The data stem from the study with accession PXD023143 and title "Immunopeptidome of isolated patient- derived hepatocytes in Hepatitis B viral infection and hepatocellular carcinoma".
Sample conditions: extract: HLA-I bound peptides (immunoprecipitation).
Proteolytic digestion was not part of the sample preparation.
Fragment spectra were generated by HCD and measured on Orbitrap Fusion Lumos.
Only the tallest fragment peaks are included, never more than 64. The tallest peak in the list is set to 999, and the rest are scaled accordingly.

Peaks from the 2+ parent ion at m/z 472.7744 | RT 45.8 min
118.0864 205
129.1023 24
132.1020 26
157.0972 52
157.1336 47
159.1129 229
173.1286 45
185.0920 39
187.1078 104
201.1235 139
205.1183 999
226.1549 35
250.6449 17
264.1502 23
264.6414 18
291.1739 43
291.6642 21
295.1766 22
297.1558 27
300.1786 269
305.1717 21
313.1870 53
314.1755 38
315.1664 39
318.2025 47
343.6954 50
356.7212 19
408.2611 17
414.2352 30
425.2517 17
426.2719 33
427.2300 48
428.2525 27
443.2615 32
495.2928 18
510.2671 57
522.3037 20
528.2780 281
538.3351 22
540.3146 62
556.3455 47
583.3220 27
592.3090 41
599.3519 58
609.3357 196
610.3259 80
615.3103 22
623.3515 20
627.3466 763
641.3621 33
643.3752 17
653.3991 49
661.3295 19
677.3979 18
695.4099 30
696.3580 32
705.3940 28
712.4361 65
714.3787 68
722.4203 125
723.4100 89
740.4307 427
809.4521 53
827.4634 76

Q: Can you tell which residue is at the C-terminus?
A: Valine (V)

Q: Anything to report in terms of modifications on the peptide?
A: None.

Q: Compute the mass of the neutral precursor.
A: By the relation M = (m/z − 1.00728) × 2, M is 943.534 Da.

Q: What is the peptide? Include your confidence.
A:
  SPKNTVISV 99%

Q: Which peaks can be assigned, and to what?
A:
118.0864  y1 +V
205.1183  y2 +S
318.2025  y3 +I
185.0920  b2 +SP
313.1870  b3 +K
427.2300  b4 +N
528.2780  b5 +T
264.6414  b5^2
627.3466  b6 +V
314.1755  b6^2
740.4307  b7 +I
827.4634  b8 +S
414.2352  b8^2
187.1078  y2-H2O
295.1766  b3-H2O
510.2671  b5-H2O
609.3357  b6-H2O
610.3259  b6-NH3
305.1717  b6-H2O^2
722.4203  b7-H2O
723.4100  b7-NH3
809.4521  b8-H2O
157.0972  a2
599.3519  a6
712.4361  a7
173.1286  internal TV-CO
201.1235  internal TV
226.1549  internal PK
297.1558  internal NTV-H2O
315.1664  internal NTV
428.2525  internal NTVI
443.2615  internal KNTV
540.3146  internal PKNTV
653.3991  internal PKNTVI

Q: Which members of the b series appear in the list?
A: b2, b3, b4, b5, b6, b7 and b8.

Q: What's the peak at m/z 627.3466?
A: Peak m/z 627.3466 -> b6: the first 6 residues (SPKNTV), charge 1+.